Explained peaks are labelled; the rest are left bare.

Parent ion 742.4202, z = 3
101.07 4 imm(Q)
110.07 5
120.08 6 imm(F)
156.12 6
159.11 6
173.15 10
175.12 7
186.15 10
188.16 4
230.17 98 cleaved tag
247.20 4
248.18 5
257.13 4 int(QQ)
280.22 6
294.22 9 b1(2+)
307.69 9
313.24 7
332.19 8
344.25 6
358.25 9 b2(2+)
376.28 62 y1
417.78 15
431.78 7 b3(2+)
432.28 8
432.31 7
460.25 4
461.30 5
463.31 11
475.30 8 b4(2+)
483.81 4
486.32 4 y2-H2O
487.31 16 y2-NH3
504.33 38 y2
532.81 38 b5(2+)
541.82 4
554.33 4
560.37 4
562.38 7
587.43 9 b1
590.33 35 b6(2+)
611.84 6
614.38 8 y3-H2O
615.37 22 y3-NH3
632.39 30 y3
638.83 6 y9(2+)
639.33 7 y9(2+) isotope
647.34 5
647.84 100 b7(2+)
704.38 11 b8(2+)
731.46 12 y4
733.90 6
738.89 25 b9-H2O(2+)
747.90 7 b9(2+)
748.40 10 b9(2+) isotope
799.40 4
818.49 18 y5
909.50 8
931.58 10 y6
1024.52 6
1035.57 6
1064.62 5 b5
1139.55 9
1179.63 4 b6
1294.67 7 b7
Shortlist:
1) [TMT6plex]-K[TMT6plex]QFSDDDLSVQQK[TMT6plex], confident
Elemental formula: C89[13C]12H164N21[15N]3O31 | Calculated mass: 2224.2308 Da | Mass error: +3.6 ppm | Intensity explained: 74% | Bonds covered: 12 of 12

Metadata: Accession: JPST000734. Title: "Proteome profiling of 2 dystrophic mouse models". The origin of the sample is Mus musculus. Experimental condition: strain: C57BL/6 background; material: tibialis anterior muscle; health: mixed: healthy and Duchenne muscular dystrophy models; time: 80 weeks of age; multiplexed genotypes: wild type, mdx, mdx52 (3 mice each); fraction: IEF fraction 46. Proteins were digested with trypsin. The peptide ions were fragmented by HCD; the mass spectrometer was Q Exactive.